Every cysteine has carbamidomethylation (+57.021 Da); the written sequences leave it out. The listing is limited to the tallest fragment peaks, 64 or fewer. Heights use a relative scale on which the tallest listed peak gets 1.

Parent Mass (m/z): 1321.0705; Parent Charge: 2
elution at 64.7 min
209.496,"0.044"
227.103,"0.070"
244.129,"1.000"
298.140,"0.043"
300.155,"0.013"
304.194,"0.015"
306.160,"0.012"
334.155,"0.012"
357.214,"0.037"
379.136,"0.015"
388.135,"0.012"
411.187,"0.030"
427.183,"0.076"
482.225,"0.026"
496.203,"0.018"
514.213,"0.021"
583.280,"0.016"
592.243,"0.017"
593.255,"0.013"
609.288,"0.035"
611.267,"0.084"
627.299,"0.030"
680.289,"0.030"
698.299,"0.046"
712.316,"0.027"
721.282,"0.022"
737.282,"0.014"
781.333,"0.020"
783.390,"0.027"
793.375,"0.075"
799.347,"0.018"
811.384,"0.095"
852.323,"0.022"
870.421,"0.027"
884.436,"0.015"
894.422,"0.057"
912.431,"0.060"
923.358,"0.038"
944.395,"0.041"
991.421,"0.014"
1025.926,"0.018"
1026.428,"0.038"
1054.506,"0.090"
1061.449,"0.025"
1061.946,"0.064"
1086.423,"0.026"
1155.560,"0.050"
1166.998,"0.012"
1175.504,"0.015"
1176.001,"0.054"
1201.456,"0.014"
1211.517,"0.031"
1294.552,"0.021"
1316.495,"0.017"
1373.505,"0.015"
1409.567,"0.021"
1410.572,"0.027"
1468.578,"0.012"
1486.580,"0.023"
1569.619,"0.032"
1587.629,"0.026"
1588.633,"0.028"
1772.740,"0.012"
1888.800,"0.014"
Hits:
1. WFEEEMAYDDGLTPSPEAESLPQ | near certain
Molecular formula: C117H165N25O43S; Monoisotopic mass: 2640.1214 Da; Matched intensity: 64%; Backbone bonds with an ion: 13 of 22; Organism: Synechocystis sp.; Residues the ladder does not order: W1-F2, D10-G11, P14-S15, P16-S20, P22-Q23
Marked peaks:
244.13,y2
357.21,y3
870.42,y8
1054.51,y10
1155.56,y11
334.16,b2
592.24,b4
721.28,b5
852.32,b6
923.36,b7
1086.42,b8
1201.46,b9
1373.51,b11
1486.58,b12
1587.63,b13
227.10,y2-NH3
627.30,y6-NH3
1468.58,b12-H2O
1569.62,b13-H2O
306.16,a2
298.14,int. PEA
388.14,int. EEE
411.19,int. PSPE
427.18,int. PEAE
482.23,int. PSPEA
514.21,int. PEAES
611.27,int. PSPEAE
1588.63,b13 isotope

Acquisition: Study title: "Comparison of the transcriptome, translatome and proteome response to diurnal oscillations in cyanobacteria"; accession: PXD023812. The biological material was derived from Synechocystis sp. PCC 6803 substr. GT-I. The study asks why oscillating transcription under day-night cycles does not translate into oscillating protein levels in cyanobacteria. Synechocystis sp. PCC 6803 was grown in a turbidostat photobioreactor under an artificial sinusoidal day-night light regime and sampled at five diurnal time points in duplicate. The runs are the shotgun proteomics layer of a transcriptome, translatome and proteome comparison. The peptides come from proteins digested with trypsin. Instrument used: Q Exactive HF. Fragmentation used: HCD.